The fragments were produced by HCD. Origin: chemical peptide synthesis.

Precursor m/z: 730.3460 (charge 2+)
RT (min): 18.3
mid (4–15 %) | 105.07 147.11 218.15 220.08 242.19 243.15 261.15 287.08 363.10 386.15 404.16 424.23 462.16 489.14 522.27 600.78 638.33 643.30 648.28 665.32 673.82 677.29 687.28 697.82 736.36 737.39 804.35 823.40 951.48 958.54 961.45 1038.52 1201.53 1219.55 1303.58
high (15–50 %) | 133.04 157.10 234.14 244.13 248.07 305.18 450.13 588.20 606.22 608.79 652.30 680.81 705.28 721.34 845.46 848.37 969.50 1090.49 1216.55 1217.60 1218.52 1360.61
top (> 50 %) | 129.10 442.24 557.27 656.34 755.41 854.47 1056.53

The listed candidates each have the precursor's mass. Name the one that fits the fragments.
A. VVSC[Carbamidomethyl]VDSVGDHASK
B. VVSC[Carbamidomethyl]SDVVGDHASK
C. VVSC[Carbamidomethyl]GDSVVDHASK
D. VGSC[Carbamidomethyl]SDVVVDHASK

D. Match counts for b and y ions: 7 for A, 7 for B, 11 for C and 22 for D.

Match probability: 0.99
Labelled peaks: a2 129.10; Imm-C(cam) 133.04; y1 147.11; b2 157.10; int. SC[Carbamidomethyl]-CO 220.08; y2 234.14; b3 244.13; int. SC[Carbamidomethyl] 248.07; y3 305.18; int. C[Carbamidomethyl]SD 363.10; b4-H2O 386.15; b4 404.16; y4-H2O 424.23; y4 442.24; int. SC[Carbamidomethyl]SD 450.13; int. C[Carbamidomethyl]SDV 462.16; y5 557.27; b6-H2O 588.20; b6 606.22; y11^2+ 608.79; y6-H2O 638.33; y12-H2O^2+ 643.30; y12^2+ 652.30; y6 656.34; a7 677.29; y13^2+ 680.81; b7-H2O 687.28; b7 705.28; p-H2O^2+ 721.34; y7-H2O 737.39; y7 755.41; b8 804.35; y8 854.47; y9 969.50; y10-H2O 1038.52; y10 1056.53; y11 1216.55; y12 1303.58; y13 1360.61